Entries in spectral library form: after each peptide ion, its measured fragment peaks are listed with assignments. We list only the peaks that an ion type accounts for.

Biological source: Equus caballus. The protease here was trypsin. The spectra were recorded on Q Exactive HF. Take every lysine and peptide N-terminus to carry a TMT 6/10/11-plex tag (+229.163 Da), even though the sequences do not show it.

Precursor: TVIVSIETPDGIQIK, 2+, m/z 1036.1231
201.123 / 3 internal SI
213.087 / 5 internal PD
213.160 / 3 internal VI
230.170 / 94 tag ion
270.109 / 8 internal PDG
299.171 / 3 internal GIQ
303.223 / 12 a1
331.218 / 54 b1
376.276 / 71 y1
383.193 / 5 internal PDGI
402.291 / 20 a2
412.276 / 8 b2-H2O
430.286 / 89 b2
489.360 / 32 y2
511.251 / 8 internal PDGIQ
515.376 / 15 a3
543.371 / 100 b3
600.391 / 8 y3-NH3
614.444 / 6 a4
617.419 / 36 y3
624.334 / 4 internal PDGIQI
642.439 / 59 b4
701.475 / 3 a5
711.460 / 17 b5-H2O
729.471 / 49 b5
787.524 / 55 y5
814.560 / 6 a6
824.545 / 17 b6-H2O
842.554 / 12 b6
902.552 / 4 y6
971.598 / 33 b7
999.604 / 48 y7
1027.120 / 3 parent-H2O(2+)
1027.621 / 5 parent-NH3(2+)
1072.646 / 23 b8
1100.652 / 19 y8
1211.686 / 3 y9-H2O
1229.695 / 15 y9
1284.727 / 8 b10
1341.749 / 3 b11
1342.776 / 8 y10
1429.811 / 21 y11
1454.833 / 3 b12
1528.880 / 11 y12
1641.964 / 6 y13
How sure: very high, 99%

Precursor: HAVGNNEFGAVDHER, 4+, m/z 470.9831
110.072 / 83 Imm-H
120.081 / 88 Imm-F
158.092 / 6 y1-NH3
172.071 / 9 internal GN
175.119 / 53 y1
184.118 / 15 b1(2+)
205.097 / 9 internal FG
216.098 / 6 internal NE-CO
219.636 / 12 b2(2+)
221.114 / 8 y3(2+)
230.170 / 53 tag ion
244.093 / 8 internal NE
253.092 / 12 internal DH
269.171 / 9 b3(2+)
278.627 / 6 y4(2+)
297.681 / 9 b4(2+)
304.161 / 16 y2
328.161 / 8 y5(2+)
339.234 / 12 a1
354.703 / 17 b5(2+)
367.229 / 100 b1
392.190 / 15 y7(2+)
403.210 / 10 b6-NH3(2+)
410.271 / 10 a2
411.724 / 25 b6(2+)
438.265 / 82 b2
441.220 / 73 y3
467.732 / 9 b7-NH3(2+)
476.245 / 14 b7(2+)
537.334 / 23 b3
556.247 / 42 y4
594.354 / 14 b4
655.315 / 26 y5
708.398 / 16 b5
726.352 / 15 y6
783.373 / 52 y7
930.442 / 16 y8
How sure: very high, 99%

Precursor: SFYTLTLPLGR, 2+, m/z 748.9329
112.087 / 11 Imm-R-NH3
158.092 / 14 y1-NH3
175.119 / 73 y1
183.149 / 45 internal LP-CO
211.144 / 32 internal LP
215.114 / 12 y2-NH3
215.139 / 6 internal TL
230.170 / 100 tag ion
232.140 / 14 y2
268.165 / 12 internal PLG
289.207 / 29 a1
317.202 / 74 b1
328.198 / 12 y3-NH3
425.250 / 66 y4-NH3
436.275 / 27 a2
442.277 / 65 y4
464.270 / 47 b2
538.335 / 6 y5-NH3
555.361 / 15 y5
599.338 / 14 a3
627.334 / 44 b3
656.409 / 25 y6
700.385 / 6 a4
710.371 / 17 b4-H2O
728.381 / 72 b4
739.932 / 20 parent-H2O(2+)
769.492 / 25 y7
813.472 / 8 a5
823.454 / 11 b5-H2O
841.465 / 58 b5
870.541 / 37 y8
914.516 / 6 a6
924.502 / 49 b6-H2O
942.513 / 82 b6
1033.604 / 41 y9
1037.587 / 34 b7-H2O
1055.597 / 24 b7
1180.672 / 37 y10
How sure: very high, 99%

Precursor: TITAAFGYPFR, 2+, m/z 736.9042
112.087 / 5 Imm-R-NH3
120.081 / 31 Imm-F
136.076 / 53 Imm-Y
158.092 / 14 y1-NH3
175.119 / 70 y1
217.133 / 28 internal PF-CO
230.170 / 89 tag ion
245.128 / 27 internal PF
303.223 / 36 a1
305.161 / 28 y2-NH3
331.217 / 70 b1
402.213 / 100 y3-NH3
416.306 / 16 a2
419.240 / 34 y3
426.291 / 5 b2-H2O
444.302 / 32 b2
517.354 / 5 a3
527.339 / 6 b3-H2O
545.349 / 31 b3
565.276 / 10 y4-NH3
582.302 / 7 y4
588.391 / 7 a4
598.376 / 8 b4-H2O
616.386 / 41 b4
639.324 / 13 y5
659.430 / 8 a5
687.423 / 65 b5
727.901 / 9 parent-H2O(2+)
786.393 / 14 y6
806.497 / 7 a6
834.491 / 29 b6
857.430 / 21 y7
891.513 / 78 b7
928.467 / 28 y8
1026.582 / 25 a8
1029.514 / 45 y9
1054.577 / 29 b8
1142.599 / 40 y10
How sure: very high, 99%

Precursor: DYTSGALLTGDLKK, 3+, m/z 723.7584
136.076 / 7 Imm-Y
230.170 / 100 tag ion
345.197 / 19 b1
376.275 / 27 y1
423.812 / 27 y3(2+)
508.259 / 8 b2
560.360 / 6 y6(2+)
609.308 / 6 b3
753.360 / 10 b5
796.403 / 5 a6
824.398 / 22 b6
937.482 / 15 b7
1018.666 / 9 y5
1050.567 / 6 b8
1119.713 / 10 y6
1323.664 / 8 b11
How sure: very high, 99%

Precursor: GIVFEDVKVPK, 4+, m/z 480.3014
120.081 / 75 Imm-F
230.170 / 78 tag ion
237.167 / 11 y2(2+)
249.123 / 3 internal FE-CO
277.118 / 6 internal FE
287.191 / 10 b1
372.280 / 16 a2
376.275 / 29 y1
392.145 / 3 internal FED
400.275 / 44 b2
429.337 / 3 internal VK-CO
457.333 / 10 internal VK
465.330 / 13 y4(2+)
471.348 / 7 a3
473.328 / 100 y2
499.343 / 69 b3
514.865 / 8 y5(2+)
556.401 / 2 internal VKV
572.360 / 12 internal DVK
618.417 / 4 a4
636.899 / 8 y7(2+)
646.412 / 20 b4
671.429 / 3 internal DVKV
673.907 / 20 b8(2+)
701.403 / 7 internal EDVK
710.433 / 3 y8(2+)
775.455 / 4 b5
890.481 / 22 b6
989.550 / 3 b7
How sure: very high, 99%